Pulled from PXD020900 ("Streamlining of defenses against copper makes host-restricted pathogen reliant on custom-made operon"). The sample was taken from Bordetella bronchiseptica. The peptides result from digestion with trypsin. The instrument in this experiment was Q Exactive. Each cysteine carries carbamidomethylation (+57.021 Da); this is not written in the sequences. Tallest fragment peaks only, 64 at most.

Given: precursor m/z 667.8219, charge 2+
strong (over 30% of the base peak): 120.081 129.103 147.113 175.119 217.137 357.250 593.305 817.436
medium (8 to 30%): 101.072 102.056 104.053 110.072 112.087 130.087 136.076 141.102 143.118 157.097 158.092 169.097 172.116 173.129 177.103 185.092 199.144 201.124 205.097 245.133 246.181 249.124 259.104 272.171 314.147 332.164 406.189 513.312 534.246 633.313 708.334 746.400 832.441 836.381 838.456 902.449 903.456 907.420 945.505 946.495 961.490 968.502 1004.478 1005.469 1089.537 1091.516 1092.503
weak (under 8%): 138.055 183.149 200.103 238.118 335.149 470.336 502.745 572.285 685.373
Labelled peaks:
101.072: imm. Q
104.053: imm. M
112.087: imm. R-NH3
158.092: y1-NH3
175.119: y1
259.104: b3
335.149: y2
406.189: y3
534.246: y4
633.313: y5
746.400: y6
817.436: y7
945.505: y8
Peptide: GSNMQALVQACR (99%)
Modified residues: only the fixed ones
Chemical formula: C52H91N19O18S2
Theoretical neutral mass: 1333.6231 Da
Bonds covered: 9 of 11
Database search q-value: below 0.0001
Taxon: Bordetella bronchiseptica
Precursor neutral mass: 1333.629 Da
Order taken from the database: G1-N3
Likely co-fragmented peptide: MISPAQDPYASR (2+, m/z 668.32): b2 245.133, b3 332.164, y5 593.305, y6 708.334, y9 1004.478, y10 1091.516